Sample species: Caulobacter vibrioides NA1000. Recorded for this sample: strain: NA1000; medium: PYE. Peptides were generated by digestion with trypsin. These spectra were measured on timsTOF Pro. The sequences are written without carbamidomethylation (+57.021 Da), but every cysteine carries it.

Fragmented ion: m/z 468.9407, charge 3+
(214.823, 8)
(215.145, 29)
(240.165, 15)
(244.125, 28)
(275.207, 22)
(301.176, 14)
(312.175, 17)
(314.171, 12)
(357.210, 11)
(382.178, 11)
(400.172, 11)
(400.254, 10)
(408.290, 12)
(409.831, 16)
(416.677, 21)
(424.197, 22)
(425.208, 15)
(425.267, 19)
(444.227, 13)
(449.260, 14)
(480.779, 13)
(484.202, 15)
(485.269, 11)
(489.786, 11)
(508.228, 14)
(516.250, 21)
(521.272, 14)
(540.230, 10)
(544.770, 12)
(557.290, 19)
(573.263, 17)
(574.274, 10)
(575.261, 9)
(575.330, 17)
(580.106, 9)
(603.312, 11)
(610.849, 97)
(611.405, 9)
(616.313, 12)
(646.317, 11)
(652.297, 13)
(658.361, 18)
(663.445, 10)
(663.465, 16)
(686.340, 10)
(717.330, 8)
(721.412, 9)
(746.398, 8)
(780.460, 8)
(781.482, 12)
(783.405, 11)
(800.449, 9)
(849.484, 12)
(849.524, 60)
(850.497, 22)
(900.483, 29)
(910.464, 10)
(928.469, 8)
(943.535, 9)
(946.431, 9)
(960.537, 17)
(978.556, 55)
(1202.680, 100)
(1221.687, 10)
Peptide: AIEIEADKLFKK
Est. probability: 0.99
Explained intensity: 39%
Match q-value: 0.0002
Observed mass: 1403.800 Da
Order not shown by the fragments: A1-I2, A6-D7, K8-F10
What each peak is: 275.21: y2 | 663.45: y5 | 849.52: y7 | 425.27: y7^2+ | 978.56: y8 | 489.79: y8^2+ | 610.85: y10^2+ | 314.17: b3 | 960.54: y8-H2O | 480.78: y8-H2O^2+ | 1202.68: y10-H2O | 557.29: b10-NH3^2+ | 357.21: int DKL